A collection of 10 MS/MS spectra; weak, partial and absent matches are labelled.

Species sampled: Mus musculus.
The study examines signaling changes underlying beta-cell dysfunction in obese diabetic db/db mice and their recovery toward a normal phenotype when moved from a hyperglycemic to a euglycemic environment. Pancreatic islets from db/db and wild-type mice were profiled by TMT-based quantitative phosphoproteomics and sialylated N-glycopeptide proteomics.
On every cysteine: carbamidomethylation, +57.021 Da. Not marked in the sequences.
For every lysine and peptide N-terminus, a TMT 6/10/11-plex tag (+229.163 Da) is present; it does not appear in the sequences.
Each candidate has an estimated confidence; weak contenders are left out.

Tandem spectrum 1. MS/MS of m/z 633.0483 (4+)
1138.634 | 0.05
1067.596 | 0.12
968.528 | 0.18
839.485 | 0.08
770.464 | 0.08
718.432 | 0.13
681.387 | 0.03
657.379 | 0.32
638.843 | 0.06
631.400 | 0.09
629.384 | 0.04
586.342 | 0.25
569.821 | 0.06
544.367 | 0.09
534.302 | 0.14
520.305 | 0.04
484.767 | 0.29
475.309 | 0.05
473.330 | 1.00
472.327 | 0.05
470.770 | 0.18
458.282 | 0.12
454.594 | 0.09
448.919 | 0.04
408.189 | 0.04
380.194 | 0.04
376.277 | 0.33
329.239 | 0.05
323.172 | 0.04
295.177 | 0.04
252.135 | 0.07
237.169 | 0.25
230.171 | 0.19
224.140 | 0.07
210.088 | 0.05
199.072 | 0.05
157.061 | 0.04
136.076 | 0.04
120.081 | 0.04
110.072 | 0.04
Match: VEQALS[+79.9663]EVAS[+79.9663]S[+79.9663]LQSSAPK
Certainty: highly likely
Not ruled out: VEQALS[+79.9663]EVASS[+79.9663]LQS[+79.9663]SAPK (less likely)
Too few site-determining ions to place the modification firmly.
Formula: C93[13C]8H174N23[15N]2O43P3 | Intensity explained: 68% | Order taken from the database: S6-Q13
Fragment assignments for the leading candidate: [(473.330, "y2"), (376.277, "y1"), (657.379, "b4"), (586.342, "b3"), (237.169, "y2^2"), (230.171, "whole tag"), (968.528, "b7-H3PO4"), (718.432, "y5"), (1067.596, "b8-H3PO4"), (458.282, "b2"), (631.400, "y4"), (544.367, "y3"), (839.485, "b6-H3PO4"), (770.464, "b5"), (1138.634, "b9-H3PO4"), (329.239, "b1"), (629.384, "a4")]

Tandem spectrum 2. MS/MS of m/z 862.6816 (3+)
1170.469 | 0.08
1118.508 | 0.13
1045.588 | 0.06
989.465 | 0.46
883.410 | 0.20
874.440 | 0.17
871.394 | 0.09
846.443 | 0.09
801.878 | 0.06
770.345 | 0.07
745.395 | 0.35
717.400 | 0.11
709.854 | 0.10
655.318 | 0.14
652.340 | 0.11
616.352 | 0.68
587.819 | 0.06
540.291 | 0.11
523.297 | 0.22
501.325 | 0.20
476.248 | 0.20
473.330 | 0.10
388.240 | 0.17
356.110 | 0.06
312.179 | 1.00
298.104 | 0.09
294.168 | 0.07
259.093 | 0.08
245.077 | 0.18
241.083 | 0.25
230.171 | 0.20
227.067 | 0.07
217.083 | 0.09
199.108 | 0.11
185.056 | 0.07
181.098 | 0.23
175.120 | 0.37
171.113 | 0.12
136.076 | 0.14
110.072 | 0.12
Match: GTLDEEDEEADS[+79.9663]DTDDIDHR
Certainty: highly likely
Formula: C96[13C]4H154N26[15N]O51P | Intensity explained: 75% | Order taken from the database: G1-T2, E9-D13, I17-D18
Fragment assignments: [(312.179, "y2"), (616.352, "b4"), (989.465, "b7"), (175.120, "y1"), (745.395, "b5"), (241.083, "int EE-H2O"), (501.325, "b3"), (230.171, "whole tag"), (245.077, "int DE"), (874.440, "b6"), (388.240, "b2"), (655.318, "y5"), (1118.508, "b8"), (110.072, "immonium H"), (717.400, "a5"), (540.291, "y4"), (473.330, "a3"), (217.083, "int DT"), (846.443, "a6"), (871.394, "y7"), (259.093, "int EE"), (1170.469, "y10-H3PO4"), (770.345, "y6"), (294.168, "y2-H2O"), (227.067, "int DE-H2O")]

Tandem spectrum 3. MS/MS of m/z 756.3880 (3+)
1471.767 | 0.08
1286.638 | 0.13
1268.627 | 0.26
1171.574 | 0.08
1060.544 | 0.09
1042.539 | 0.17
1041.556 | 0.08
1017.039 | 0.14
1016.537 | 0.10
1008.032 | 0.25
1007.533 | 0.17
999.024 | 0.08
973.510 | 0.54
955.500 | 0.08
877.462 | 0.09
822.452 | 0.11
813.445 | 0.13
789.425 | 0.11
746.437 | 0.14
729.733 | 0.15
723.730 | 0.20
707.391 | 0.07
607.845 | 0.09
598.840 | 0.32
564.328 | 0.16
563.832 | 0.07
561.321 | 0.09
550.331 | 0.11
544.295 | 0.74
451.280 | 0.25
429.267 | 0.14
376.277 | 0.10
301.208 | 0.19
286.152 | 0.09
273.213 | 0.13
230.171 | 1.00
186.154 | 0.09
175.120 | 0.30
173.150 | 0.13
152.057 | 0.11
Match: AQDKPES[+79.9663]PSGSTQIQR
Certainty: almost certain
Formula: C86[13C]8H158N25[15N]2O35P | Intensity explained: 66% | Order taken from the database: P5-E6, P8-S9, G10-Q15
Fragment assignments: [(230.171, "whole tag"), (544.295, "b3"), (973.510, "y9"), (598.840, "b7-H3PO4^2"), (175.120, "y1"), (1268.627, "y12-H3PO4"), (451.280, "b4^2"), (723.730, "p-H3PO4^3"), (301.208, "b1"), (1042.539, "y10-H3PO4"), (564.328, "b6^2"), (429.267, "b2"), (273.213, "a1"), (789.425, "y7"), (877.462, "b13-H3PO4^2"), (286.152, "y2-NH3"), (955.500, "y9-H2O"), (1171.574, "y11-H3PO4")]

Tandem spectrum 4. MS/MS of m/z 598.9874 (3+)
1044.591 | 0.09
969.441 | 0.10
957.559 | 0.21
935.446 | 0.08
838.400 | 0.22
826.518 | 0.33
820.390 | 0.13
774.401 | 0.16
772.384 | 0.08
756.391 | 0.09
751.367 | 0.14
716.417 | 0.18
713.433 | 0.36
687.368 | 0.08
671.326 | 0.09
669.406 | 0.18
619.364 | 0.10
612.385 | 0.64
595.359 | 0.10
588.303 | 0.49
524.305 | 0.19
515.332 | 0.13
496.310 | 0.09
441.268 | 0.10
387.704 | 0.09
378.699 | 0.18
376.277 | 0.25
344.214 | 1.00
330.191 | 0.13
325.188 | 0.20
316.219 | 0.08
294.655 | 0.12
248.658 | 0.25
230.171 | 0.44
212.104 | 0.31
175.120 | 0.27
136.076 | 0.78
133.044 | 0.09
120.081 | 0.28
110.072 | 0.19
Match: unassigned

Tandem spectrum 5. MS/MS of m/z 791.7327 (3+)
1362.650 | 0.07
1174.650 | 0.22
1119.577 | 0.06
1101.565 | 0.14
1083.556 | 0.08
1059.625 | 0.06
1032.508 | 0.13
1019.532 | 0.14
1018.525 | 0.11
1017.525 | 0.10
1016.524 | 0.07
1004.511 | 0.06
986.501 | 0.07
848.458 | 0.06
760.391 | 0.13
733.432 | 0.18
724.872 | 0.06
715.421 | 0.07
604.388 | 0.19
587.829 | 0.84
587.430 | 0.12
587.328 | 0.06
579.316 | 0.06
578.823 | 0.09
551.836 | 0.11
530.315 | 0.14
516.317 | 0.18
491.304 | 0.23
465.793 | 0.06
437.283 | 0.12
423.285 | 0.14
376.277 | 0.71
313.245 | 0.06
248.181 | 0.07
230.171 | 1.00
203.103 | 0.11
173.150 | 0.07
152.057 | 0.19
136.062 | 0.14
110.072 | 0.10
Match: KTGQGEDPSS[+79.9663]DELDK
Certainty: more likely than not
Not ruled out: KTGQGEDPS[+79.9663]SDELDK (less likely)
Too few site-determining ions to place the modification firmly.
Fragment assignments for the leading candidate: [(230.171, "whole tag"), (587.829, "b7^2"), (376.277, "y1"), (491.304, "y2"), (1174.650, "b7"), (604.388, "y3"), (733.432, "y4"), (530.315, "b6^2"), (1101.565, "y8-H3PO4"), (437.283, "b4^2"), (587.430, "b1"), (578.823, "b7-H2O^2"), (715.421, "y4-H2O"), (848.458, "y5"), (465.793, "b5^2"), (1059.625, "b6"), (1004.511, "y7-H3PO4"), (579.316, "b7-NH3^2")]

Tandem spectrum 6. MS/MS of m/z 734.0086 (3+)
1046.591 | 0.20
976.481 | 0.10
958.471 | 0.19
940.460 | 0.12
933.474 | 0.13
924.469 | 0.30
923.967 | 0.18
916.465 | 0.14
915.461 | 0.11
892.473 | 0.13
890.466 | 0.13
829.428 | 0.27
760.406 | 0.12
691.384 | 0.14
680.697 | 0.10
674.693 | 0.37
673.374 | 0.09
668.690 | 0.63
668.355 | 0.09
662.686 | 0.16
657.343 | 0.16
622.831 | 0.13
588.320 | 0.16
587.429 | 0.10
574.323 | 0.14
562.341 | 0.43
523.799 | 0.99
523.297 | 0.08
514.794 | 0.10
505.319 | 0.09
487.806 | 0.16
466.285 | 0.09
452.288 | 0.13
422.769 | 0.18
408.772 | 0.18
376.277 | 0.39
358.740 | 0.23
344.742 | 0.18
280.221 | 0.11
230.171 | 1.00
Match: KEQSDES[+79.9663]S[+79.9663]EGEK
Certainty: almost certain
Formula: C76[13C]12H147N18[15N]3O39P2 | Intensity explained: 51% | Order taken from the database: none
Fragment assignments: [(230.171, "whole tag"), (523.799, "b5^2"), (562.341, "y3"), (376.277, "y1"), (358.740, "b2^2"), (1046.591, "b5"), (422.769, "b3^2"), (588.320, "b6^2"), (691.384, "y4"), (622.831, "b7-H3PO4^2"), (760.406, "y5-H3PO4"), (514.794, "b5-H2O^2"), (587.429, "b1"), (505.319, "y2"), (466.285, "b4^2"), (673.374, "y4-H2O")]

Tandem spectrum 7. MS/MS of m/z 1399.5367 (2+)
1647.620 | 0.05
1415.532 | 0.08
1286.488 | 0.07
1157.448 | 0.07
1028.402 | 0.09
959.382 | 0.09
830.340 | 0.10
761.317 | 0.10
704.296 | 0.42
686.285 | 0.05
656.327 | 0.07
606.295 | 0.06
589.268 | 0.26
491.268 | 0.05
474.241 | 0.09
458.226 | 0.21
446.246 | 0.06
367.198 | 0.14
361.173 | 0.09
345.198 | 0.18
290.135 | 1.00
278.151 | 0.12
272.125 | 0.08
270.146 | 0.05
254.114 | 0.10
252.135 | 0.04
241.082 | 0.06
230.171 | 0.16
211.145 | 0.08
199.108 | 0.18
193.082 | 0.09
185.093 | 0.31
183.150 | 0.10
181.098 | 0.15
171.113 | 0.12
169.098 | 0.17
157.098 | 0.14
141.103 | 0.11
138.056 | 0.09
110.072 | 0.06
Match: DEDDGS[+79.9663]ESEEEYSAPLPT[+79.9663]PAPSS
Certainty: less likely
Not ruled out: DEDDGS[+79.9663]ESEEEYS[+79.9663]APLPTPAPSS (less likely); DEDDGSES[+79.9663]EEEYSAPLPT[+79.9663]PAPSS (less likely); DEDDGSES[+79.9663]EEEYS[+79.9663]APLPTPAPSS (less likely)
Too few site-determining ions to place the modification firmly.
Fragment assignments for the leading candidate: [(290.135, "y3"), (704.296, "b4"), (185.093, "int PS"), (589.268, "b3"), (458.226, "y5"), (345.198, "b1"), (169.098, "int AP"), (230.171, "whole tag"), (157.098, "int PS-CO"), (141.103, "int AP-CO"), (830.340, "b6-H3PO4"), (183.150, "int PL-CO"), (761.317, "b5"), (474.241, "b2"), (959.382, "b7-H3PO4"), (361.173, "y4"), (193.082, "y2"), (211.145, "int PL"), (272.125, "y3-H2O"), (446.246, "a2"), (686.285, "b4-H2O")]

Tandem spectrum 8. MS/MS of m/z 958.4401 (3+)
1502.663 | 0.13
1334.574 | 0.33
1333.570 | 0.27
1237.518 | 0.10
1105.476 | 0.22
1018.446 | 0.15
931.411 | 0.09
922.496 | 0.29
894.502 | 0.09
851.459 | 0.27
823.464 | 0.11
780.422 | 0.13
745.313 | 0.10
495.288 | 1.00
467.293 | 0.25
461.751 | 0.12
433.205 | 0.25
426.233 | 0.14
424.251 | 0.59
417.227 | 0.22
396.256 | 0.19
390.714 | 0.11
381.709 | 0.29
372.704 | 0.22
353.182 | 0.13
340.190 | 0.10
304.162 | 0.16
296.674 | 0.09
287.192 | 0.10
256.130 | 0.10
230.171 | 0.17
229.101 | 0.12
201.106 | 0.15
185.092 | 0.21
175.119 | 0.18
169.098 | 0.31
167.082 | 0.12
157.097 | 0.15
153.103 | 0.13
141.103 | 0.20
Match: GHAPSTAAPAPSPAPMSSSVQS[+79.9663]DEER
Certainty: more likely than not
Not ruled out: GHAPSTAAPAPSPAPMSSS[+79.9663]VQSDEER (less likely)
Too few site-determining ions to place the modification firmly.
Fragment assignments for the leading candidate: [(495.288, "b3"), (424.251, "b2"), (1334.574, "y12-H3PO4 iso1"), (169.098, "int AP"), (922.496, "b8"), (381.709, "b6-H2O^2"), (851.459, "b7"), (1333.570, "y12-H3PO4"), (467.293, "a3"), (433.205, "y3"), (1105.476, "y10-H3PO4"), (417.227, "b7-H2O^2"), (185.092, "int PS"), (141.103, "int AP-CO"), (396.256, "a2"), (175.119, "y1"), (230.171, "whole tag"), (304.162, "y2"), (157.097, "int PS-CO"), (201.106, "int PM-CO"), (1018.446, "y9-H3PO4"), (426.233, "b7^2"), (780.422, "b6"), (353.182, "int PAPS"), (229.101, "int PM"), (167.082, "int PS-H2O"), (461.751, "b8^2"), (390.714, "b6^2"), (823.464, "a7"), (340.190, "b5^2"), (745.313, "y6-H3PO4"), (287.192, "b1"), (256.130, "int APS"), (931.411, "y8-H3PO4"), (894.502, "a8"), (296.674, "b4^2")]

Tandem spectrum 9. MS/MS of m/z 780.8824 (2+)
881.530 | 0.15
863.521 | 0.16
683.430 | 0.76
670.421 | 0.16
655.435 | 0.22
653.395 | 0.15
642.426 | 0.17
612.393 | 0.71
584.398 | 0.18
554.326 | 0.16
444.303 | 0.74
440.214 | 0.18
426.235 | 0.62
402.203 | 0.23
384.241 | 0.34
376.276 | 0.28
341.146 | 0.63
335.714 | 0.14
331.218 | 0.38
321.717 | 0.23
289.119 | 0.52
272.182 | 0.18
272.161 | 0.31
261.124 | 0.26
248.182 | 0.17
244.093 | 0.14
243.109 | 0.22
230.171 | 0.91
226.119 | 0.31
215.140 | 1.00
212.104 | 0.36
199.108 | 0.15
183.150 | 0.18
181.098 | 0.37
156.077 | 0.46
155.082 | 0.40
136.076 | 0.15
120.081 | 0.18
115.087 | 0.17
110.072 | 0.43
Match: not identified

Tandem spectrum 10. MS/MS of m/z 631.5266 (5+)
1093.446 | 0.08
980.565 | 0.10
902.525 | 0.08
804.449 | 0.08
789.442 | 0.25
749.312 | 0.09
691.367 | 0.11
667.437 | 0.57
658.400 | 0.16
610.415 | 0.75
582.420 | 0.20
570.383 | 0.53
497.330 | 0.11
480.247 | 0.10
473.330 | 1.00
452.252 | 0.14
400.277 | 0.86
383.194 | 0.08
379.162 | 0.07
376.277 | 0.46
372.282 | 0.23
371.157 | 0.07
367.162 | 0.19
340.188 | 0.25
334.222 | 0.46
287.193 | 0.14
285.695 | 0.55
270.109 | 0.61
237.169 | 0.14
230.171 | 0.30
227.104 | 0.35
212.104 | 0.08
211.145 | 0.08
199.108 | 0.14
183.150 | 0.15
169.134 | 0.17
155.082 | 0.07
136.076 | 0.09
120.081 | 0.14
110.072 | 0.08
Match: unassigned